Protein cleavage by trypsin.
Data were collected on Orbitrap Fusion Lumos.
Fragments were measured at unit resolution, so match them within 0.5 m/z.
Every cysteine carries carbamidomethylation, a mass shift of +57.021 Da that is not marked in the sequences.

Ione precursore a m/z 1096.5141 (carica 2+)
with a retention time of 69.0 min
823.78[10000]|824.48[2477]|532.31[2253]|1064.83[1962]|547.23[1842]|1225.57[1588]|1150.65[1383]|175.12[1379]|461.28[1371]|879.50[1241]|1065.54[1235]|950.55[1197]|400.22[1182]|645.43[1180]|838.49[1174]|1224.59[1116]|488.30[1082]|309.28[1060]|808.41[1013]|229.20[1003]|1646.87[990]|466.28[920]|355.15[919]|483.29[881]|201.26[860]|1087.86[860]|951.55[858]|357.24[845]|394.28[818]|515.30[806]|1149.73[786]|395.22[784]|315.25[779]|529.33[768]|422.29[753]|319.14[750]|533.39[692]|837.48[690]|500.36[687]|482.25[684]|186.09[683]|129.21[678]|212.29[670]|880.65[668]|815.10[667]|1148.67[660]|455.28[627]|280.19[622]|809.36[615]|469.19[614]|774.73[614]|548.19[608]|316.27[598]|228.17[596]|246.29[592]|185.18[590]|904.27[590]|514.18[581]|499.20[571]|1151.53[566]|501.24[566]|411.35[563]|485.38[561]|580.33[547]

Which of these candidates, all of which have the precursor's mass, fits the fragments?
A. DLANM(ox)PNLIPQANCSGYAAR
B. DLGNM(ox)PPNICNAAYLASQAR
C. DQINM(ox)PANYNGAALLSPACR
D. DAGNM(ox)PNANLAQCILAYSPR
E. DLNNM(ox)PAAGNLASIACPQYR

(B)

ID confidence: 99%
Peaks accounted for: 175.12: y1, 246.29: y2, 461.28: y4, 532.31: y5, 645.43: y6, 808.41: y7, 879.50: y8, 950.55: y9, 1224.59: y11, 823.78: y15^2+, 400.22: b4, 547.23: b5, 228.17: y2-H2O, 357.24: y3-NH3, 515.30: y5-NH3, 529.33: b5-H2O, 837.48: b8-H2O, 838.49: b8-NH3, 1225.57: b11-NH3, 201.26: a2, 229.20: b2 or y2-NH3, 1087.86: precursor-H2O^2+, 533.39: y5 13C, 548.19: b5 13C, 809.36: y7 13C, 880.65: y8 13C